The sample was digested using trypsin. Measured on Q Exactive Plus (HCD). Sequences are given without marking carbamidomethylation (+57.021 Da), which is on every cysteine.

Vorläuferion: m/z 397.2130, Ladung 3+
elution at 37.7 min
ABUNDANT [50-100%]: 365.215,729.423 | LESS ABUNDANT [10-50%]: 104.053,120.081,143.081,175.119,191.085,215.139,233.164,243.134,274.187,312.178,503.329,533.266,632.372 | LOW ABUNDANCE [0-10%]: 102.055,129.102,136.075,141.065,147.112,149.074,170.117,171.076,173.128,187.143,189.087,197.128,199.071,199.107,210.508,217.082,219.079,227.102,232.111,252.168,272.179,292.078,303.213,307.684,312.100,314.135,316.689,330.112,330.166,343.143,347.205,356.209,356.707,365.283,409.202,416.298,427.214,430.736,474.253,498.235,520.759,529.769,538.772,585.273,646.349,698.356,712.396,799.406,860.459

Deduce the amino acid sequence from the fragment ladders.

Given a precursor m/z of 397.2130 and a charge of 3+, the neutral mass equals 1188.617 Da.

y ladder, read from the C-terminal end, beginning with water plus a proton (19.018):
y1 175.119: +156.101 = R
y2 303.213: +128.094 = K
y3 416.298: +113.085 = L/I
y4 503.329: +87.031 = S
y5 632.372: +129.043 = E
y6 729.423: +97.051 = P
y7 860.459: +131.036 = M
From the last y ion up to MH+: 329.17 = residues left unassigned

The b ions, taken from the N-terminus, build up from a proton (1.007):
b2 243.134: +242.127 = a gap that could be E + L/I, or K + N
b3 330.166: +87.032 = S

So far the sequence reads [242.127]SMPESLKR, with masses in place of the unread parts. Any L could be I.

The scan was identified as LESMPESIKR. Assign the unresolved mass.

- LE: calculated 242.127, observed 242.127
Its calculated mass is 1188.617 Da, and the precursor gives 1188.617.

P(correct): 0.99
Ions assigned:
365.215 → y6^2+
729.423 → y6
215.139 → a2
191.085 → internal SM-CO
104.053 → imm(M)
503.329 → y4
175.119 → y1
632.372 → y5
243.134 → b2
227.102 → internal PE
102.055 → imm(E)
529.769 → y9-H2O^2+
199.071 → internal ES-H2O
199.107 → internal PE-CO
217.082 → internal ES
430.736 → y7^2+
219.079 → internal SM
356.209 → y6-H2O^2+
303.213 → y2
712.396 → y6-NH3
416.298 → y3
474.253 → y8^2+
316.689 → y5^2+
189.087 → internal ES-CO
330.166 → b3
538.772 → y9^2+
314.135 → internal PES
860.459 → y7
307.684 → y5-H2O^2+
252.168 → y4^2+